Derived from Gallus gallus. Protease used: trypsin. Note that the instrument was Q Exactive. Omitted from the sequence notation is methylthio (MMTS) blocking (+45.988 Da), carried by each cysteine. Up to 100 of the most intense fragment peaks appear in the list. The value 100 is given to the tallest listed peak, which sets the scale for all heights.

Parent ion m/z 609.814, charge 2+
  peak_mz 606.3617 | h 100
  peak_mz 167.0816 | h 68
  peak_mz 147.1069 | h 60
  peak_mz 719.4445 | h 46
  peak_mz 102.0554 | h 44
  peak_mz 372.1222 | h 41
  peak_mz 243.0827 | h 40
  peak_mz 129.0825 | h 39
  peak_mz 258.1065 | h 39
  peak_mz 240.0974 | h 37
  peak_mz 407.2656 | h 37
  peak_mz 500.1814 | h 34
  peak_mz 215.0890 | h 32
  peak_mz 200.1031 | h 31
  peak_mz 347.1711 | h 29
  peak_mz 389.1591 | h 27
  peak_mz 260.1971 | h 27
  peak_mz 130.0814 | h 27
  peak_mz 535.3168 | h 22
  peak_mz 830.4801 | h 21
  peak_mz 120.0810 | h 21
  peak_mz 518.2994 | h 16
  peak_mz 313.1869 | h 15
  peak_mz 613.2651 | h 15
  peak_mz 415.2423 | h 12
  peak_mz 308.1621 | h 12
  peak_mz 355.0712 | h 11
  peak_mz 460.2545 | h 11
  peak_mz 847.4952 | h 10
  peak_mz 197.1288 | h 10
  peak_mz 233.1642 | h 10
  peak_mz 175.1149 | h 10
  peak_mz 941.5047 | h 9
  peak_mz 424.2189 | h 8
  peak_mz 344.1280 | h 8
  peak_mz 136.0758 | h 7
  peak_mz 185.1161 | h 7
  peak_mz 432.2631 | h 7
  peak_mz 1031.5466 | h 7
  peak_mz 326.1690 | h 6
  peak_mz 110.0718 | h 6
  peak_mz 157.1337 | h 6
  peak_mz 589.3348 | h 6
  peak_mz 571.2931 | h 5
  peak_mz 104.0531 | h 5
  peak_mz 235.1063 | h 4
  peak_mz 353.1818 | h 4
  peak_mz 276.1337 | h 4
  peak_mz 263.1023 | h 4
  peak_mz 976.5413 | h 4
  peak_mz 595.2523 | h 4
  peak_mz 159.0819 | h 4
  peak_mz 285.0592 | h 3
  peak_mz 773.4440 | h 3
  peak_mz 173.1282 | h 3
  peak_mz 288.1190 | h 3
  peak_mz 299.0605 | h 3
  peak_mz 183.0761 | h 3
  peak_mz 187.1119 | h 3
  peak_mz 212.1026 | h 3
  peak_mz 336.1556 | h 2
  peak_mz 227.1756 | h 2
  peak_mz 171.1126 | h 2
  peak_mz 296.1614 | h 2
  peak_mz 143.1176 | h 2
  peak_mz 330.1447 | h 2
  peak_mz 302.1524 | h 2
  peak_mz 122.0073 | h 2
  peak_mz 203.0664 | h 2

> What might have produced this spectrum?
(-17.03)-QMEQIAQFLK
Probability correct: 99%

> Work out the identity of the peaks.
102.0554 is immonium E, 104.0531 is immonium M, 120.0810 is immonium F, 200.1031 is internal AQ, 240.0974 is internal EQ-H2O, 243.0827 is b2, 258.1065 is internal EQ, 260.1971 is y2, 276.1337 is internal QF, 313.1869 is internal QIA, 344.1280 is a3, 347.1711 is internal AQF, 372.1222 is b3, 407.2656 is y3, 460.2545 is internal IAQF, 500.1814 is b4, 518.2994 is y4-NH3, 589.3348 is y5-NH3, 595.2523 is b5-H2O, 606.3617 is y5, 613.2651 is b5, 719.4445 is y6, 830.4801 is y7-NH3, 976.5413 is y8

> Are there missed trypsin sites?
There are none.

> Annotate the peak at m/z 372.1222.
Peak m/z 372.1222 -> b3: the first 3 residues (QME), charge 1+.